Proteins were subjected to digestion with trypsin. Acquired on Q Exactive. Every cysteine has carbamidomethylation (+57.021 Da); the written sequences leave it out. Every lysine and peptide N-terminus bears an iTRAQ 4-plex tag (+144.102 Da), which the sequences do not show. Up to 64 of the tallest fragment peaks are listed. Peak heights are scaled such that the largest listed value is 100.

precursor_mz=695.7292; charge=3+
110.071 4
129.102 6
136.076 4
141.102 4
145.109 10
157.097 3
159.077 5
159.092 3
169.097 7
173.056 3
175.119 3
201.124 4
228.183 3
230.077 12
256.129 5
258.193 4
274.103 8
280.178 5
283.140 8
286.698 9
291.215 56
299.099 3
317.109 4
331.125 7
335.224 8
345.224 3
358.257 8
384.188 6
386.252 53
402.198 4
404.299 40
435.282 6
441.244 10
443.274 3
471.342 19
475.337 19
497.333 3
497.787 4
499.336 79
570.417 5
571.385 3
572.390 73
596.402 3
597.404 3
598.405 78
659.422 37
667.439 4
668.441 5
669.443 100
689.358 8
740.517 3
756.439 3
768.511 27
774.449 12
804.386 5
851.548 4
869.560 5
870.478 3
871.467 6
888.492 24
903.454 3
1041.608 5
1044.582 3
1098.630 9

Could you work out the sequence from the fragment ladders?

Given a precursor m/z of 695.7292 and a charge of 3+, the neutral mass equals 2084.166 Da.

The y ladder begins at 19.018 (water plus a proton) and is read from the C-terminus:
y1 291.215: +272.197 = K(+144.10)
y2 404.299: +113.084 = L/I
y3 475.337: +71.038 = A
y4 572.390: +97.053 = P
y5 659.422: +87.032 = S
y6 774.449: +115.027 = D
y7 888.492: +114.043 = N
y 1044.582: +156.090 = a gap that could be R, or G + V
Intact peptide (MH+) less the final y ion: 1040.59 = a gap (residues unknown)

b ions in order from the N-terminus, measured from a proton (1.007):
b1 258.193: +257.186 = L/I with the terminal +144.10
b 386.252: +128.059 = a gap that could be Q, or A + G
b 499.336: +113.084 = L/I
b 598.405: +99.069 = V
b 669.443: +71.038 = A
b 768.511: +99.068 = V
b 869.560: +101.049 = T
b 1041.608: +172.048 = a gap that could be D + G
b 1098.630: +57.022 = G

Joining the ladders at b 1098.630 and y 888.492: 99.06 = V

The steps fix L<gap 128.059>LVAVT<gap 172.048>GVNDSPALK, where a mass stands for residues that they leave open. I and L are not distinguished.

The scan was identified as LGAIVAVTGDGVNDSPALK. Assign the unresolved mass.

GA accounts for the 128.059 gap (calc. 128.059).
GD accounts for the 172.048 gap (calc. 172.048).
Peptide mass: 2084.172 Da (calculated).

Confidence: 99%
Assigned peaks:
m/z 129.102: GV-CO internal
m/z 141.102: PA-CO internal
m/z 145.109: cleaved tag
m/z 157.097: GV internal
m/z 159.077: TG internal
m/z 169.097: PA internal
m/z 173.056: GD internal
m/z 201.124: VT internal
m/z 230.077: ND internal
m/z 256.129: SPA internal
m/z 258.193: b1
m/z 274.103: TGD internal
m/z 286.698: y4^2
m/z 291.215: y1
m/z 299.099: NDS-H2O internal
m/z 317.109: NDS internal
m/z 331.125: TGDG internal
m/z 358.257: a3
m/z 386.252: b3
m/z 404.299: y2
m/z 471.342: a4
m/z 475.337: y3
m/z 499.336: b4
m/z 572.390: y4
m/z 598.405: b5
m/z 659.422: y5
m/z 669.443: b6
m/z 740.517: a7
m/z 756.439: y6-H2O
m/z 768.511: b7
m/z 774.449: y6
m/z 851.548: b8-H2O
m/z 869.560: b8
m/z 870.478: y7-H2O
m/z 871.467: y7-NH3
m/z 888.492: y7
m/z 1041.608: b10
m/z 1044.582: y9
m/z 1098.630: b11